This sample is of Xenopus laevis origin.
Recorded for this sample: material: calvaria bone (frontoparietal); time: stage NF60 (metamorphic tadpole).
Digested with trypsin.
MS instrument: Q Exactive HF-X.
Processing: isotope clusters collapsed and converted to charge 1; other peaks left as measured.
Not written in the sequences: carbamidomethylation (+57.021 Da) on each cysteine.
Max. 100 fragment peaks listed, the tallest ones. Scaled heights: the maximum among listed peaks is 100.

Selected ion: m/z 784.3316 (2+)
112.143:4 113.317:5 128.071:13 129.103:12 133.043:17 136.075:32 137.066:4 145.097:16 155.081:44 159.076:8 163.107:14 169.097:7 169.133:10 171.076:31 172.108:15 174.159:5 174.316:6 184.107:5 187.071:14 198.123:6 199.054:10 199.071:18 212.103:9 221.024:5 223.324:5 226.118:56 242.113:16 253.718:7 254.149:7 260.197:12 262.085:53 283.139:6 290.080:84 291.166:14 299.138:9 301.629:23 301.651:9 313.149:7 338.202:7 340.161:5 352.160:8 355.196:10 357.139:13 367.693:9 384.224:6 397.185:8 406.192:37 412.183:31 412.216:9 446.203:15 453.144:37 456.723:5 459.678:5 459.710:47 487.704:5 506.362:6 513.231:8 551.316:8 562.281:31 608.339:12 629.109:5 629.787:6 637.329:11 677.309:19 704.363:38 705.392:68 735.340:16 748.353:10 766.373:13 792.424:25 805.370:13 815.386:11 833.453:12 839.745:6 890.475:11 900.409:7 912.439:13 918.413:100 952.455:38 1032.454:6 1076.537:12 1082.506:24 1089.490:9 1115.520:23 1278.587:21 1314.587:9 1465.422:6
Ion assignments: y2 (260.197) | y4 (551.316) | y5 (608.339) | y6 (705.392) | y7 (792.424) | y8 (952.455) | y9 (1115.520) | y10 (1278.587) | b2 (290.080) | b3 (453.144) | y1-H2O (129.103) | a1 (133.043) | a2 (262.085) | SPG internal (242.113) | PGYQ internal (446.203) | immonium Y (136.075)
Leading candidate: CEYYCSPGYQLK (confidence 99%)
Molecular formula: C69H98N16O22S2 | Theoretical neutral mass: 1566.6483 Da | Share of listed intensity explained: 32% | Cleavages seen: 8 of 11